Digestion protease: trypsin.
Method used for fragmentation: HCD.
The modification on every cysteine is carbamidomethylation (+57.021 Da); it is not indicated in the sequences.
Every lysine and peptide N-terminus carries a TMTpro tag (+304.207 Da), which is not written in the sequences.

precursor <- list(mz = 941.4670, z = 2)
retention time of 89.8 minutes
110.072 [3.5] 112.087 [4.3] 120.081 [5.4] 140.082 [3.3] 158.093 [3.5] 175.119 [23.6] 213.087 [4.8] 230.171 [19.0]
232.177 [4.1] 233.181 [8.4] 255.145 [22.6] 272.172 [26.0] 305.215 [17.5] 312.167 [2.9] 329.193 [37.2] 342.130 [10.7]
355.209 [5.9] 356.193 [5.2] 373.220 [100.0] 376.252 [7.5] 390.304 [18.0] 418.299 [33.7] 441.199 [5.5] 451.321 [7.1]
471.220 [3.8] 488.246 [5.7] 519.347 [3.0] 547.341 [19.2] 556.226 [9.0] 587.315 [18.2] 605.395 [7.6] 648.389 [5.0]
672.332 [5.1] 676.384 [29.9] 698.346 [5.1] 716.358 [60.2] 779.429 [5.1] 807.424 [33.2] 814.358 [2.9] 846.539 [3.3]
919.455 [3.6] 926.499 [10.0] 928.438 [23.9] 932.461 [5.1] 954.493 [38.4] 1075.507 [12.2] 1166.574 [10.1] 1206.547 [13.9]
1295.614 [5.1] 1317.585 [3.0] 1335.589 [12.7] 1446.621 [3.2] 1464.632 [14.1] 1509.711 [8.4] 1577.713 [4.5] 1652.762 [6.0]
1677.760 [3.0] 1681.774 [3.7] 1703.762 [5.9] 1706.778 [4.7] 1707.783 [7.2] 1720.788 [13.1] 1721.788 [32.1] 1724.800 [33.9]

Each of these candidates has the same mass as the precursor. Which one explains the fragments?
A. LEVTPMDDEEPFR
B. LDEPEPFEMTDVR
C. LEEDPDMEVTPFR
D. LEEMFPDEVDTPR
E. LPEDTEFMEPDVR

Pick D, LEEMFPDEVDTPR.

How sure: very strong, 99%
What each peak is: Imm-R-NH3 = 112.087 | Imm-F = 120.081 | y1-NH3 = 158.093 | y1 = 175.119 | internal PD = 213.087 | y2-NH3 = 255.145 | y2 = 272.172 | tag ion = 305.215 | internal PDE = 342.130 | y3-H2O = 355.209 | y3-NH3 = 356.193 | y3 = 373.220 | a1 = 390.304 | b1 = 418.299 | internal PDEV = 441.199 | y4-NH3 = 471.220 | y4 = 488.246 | a2 = 519.347 | b2 = 547.341 | internal PDEVD = 556.226 | y5 = 587.315 | a3 = 648.389 | b3 = 676.384 | y6-H2O = 698.346 | y6 = 716.358 | a4 = 779.429 | b4 = 807.424 | y7-NH3 = 814.358 | a5 = 926.499 | y8 = 928.438 | precursor-H2O(2+) = 932.461 | b5 = 954.493 | y9 = 1075.507 | b7 = 1166.574 | y10 = 1206.547 | b8 = 1295.614 | y11-H2O = 1317.585 | y11 = 1335.589 | y12-H2O = 1446.621 | y12 = 1464.632 | b10 = 1509.711